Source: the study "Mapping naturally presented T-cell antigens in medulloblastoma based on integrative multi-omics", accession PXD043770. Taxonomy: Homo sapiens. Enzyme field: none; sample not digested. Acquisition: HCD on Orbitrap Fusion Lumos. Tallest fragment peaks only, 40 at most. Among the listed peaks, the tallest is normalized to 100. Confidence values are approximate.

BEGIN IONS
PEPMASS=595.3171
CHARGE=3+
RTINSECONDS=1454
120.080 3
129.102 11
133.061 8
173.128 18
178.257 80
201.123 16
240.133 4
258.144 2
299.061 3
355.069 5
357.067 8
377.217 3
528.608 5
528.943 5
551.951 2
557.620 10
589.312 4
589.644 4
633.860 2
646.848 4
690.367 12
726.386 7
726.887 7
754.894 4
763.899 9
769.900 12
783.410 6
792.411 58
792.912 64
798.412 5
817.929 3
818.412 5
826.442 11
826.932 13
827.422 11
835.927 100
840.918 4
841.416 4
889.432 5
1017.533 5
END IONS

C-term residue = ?
G, that is, glycine.

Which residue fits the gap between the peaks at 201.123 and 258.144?
Observed difference: 57.021. Matching residue: glycine (G). Residue mass: 57.021.

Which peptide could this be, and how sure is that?
LSGFSFKKNKKEAGEGG [almost certain, 99%]

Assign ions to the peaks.
ion	m/z
y16^2+	835.927
y15^2+ M+1	792.912
y15^2+	792.411
a2	173.128
b2	201.123
y13^2+	690.367
b15^2+	826.442
y16^3+	557.620
y14^2+	763.899
y2	133.061
y15-H2O^2+	783.410
y9	889.432
y15^3+ M+1	528.943
y10	1017.533
y15^3+	528.608
y14-H2O^2+	754.894
precursor-NH3^3+	589.644
b3-H2O	240.133
y12^2+	646.848
precursor-H2O^3+	589.312
immonium F	120.080
b15-NH3^2+	817.929
b3	258.144